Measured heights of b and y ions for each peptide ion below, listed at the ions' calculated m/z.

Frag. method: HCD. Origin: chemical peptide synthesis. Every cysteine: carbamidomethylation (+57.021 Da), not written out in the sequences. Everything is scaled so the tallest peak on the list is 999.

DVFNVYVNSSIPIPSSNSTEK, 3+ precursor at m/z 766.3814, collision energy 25
```text
849.395 = 999 (y8)
1059.532 = 525 (y10)
425.201 = 499 (y8^2)
575.282 = 221 (b5)
530.269 = 193 (y10^2)
215.103 = 165 (b2)
837.414 = 110 (b7)
738.346 = 85 (b6)
476.214 = 66 (b4)
752.342 = 54 (y7)
147.113 = 46 (y1)
1238.605 = 44 (b11)
1448.742 = 43 (b13)
1125.521 = 42 (b10)
362.171 = 41 (b3)
```

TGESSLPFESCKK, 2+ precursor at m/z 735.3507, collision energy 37
```text
895.434 = 999 (y7)
159.076 = 252 (b2)
522.270 = 235 (y4)
288.119 = 186 (b3)
435.238 = 125 (y3)
651.313 = 116 (y5)
798.381 = 101 (y6)
1008.518 = 100 (y8)
1182.582 = 93 (y10)
448.221 = 85 (y7^2)
1095.550 = 76 (y9)
275.208 = 67 (y2)
462.183 = 37 (b5)
375.151 = 37 (b4)
147.113 = 33 (y1)
575.267 = 14 (b6)
504.763 = 11 (y8^2)
548.279 = 9 (y9^2)
684.827 = 8 (y12^2)
1311.625 = 7 (y11)
```

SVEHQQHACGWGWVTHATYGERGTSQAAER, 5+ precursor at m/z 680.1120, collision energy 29
```text
748.858 = 999 (y14^2)
713.339 = 881 (y13^2)
545.261 = 563 (y15^3)
867.911 = 456 (y16^2)
817.388 = 436 (y15^2)
689.291 = 354 (b12^2)
423.696 = 350 (b7^2)
187.108 = 345 (b2)
578.943 = 273 (y16^3)
827.377 = 258 (y22^3)
459.215 = 250 (b8^2)
782.331 = 234 (b13^2)
657.960 = 227 (b17^3)
774.033 = 220 (y21^3)
581.284 = 196 (y11^2)
175.119 = 165 (y1)
693.000 = 164 (y19^3)
634.281 = 155 (b16^3)
917.422 = 155 (b8)
917.446 = 155 (y17^2)
539.230 = 148 (b9^2)
851.056 = 137 (y23^3)
831.865 = 133 (b14^2)
882.389 = 127 (b15^2)
410.201 = 117 (y8^2)
709.326 = 111 (b6)
1038.996 = 102 (y19^2)
660.781 = 83 (b11^2)
567.741 = 81 (b10^2)
611.966 = 81 (y17^3)
846.385 = 81 (b7)
755.026 = 78 (y20^3)
453.209 = 78 (b4)
488.252 = 70 (y9^2)
691.643 = 62 (b18^3)
316.150 = 59 (b3)
819.396 = 57 (y8)
673.993 = 46 (y18^3)
896.742 = 45 (y24^3)
588.595 = 42 (b15^3)
446.236 = 39 (y4)
521.890 = 32 (b13^3)
375.199 = 16 (y3)
574.294 = 14 (y5)
```

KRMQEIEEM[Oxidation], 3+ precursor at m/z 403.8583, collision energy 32
```text
166.053 = 999 (y1)
673.345 = 609 (b5)
393.718 = 262 (b6^2)
337.176 = 189 (b5^2)
544.302 = 182 (b4)
915.472 = 112 (b7)
208.626 = 106 (b3^2)
786.429 = 98 (b6)
458.239 = 85 (b7^2)
272.655 = 58 (b4^2)
285.203 = 47 (b2)
```

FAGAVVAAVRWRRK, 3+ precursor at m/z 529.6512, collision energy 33
```text
684.920 = 999 (y12^2)
720.439 = 541 (y13^2)
147.113 = 270 (y1)
620.891 = 269 (y10^2)
571.357 = 212 (y9^2)
219.113 = 180 (b2)
656.410 = 117 (y11^2)
276.134 = 99 (b3)
347.171 = 53 (b4)
521.823 = 42 (y8^2)
303.214 = 31 (y2)
446.240 = 22 (b5)
```

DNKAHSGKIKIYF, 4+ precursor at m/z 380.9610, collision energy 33
```text
166.086 = 999 (y1)
329.150 = 97 (y2)
230.077 = 70 (b2)
283.638 = 70 (b5^2)
429.209 = 65 (b4)
540.301 = 56 (b10^2)
419.712 = 40 (b8^2)
566.268 = 37 (b5)
570.329 = 36 (y4)
398.231 = 35 (b11^3)
360.537 = 29 (b10^3)
478.284 = 28 (y8^2)
476.254 = 26 (b9^2)
452.586 = 23 (b12^3)
388.557 = 20 (y10^3)
596.844 = 20 (b11^2)
951.501 = 18 (b9)
355.664 = 18 (b7^2)
319.192 = 16 (y8^3)
546.814 = 15 (y9^2)
327.154 = 13 (b6^2)
838.417 = 13 (b8)
683.413 = 12 (y5)
582.332 = 10 (y10^2)
653.300 = 9 (b6)
271.174 = 6 (y6^3)
```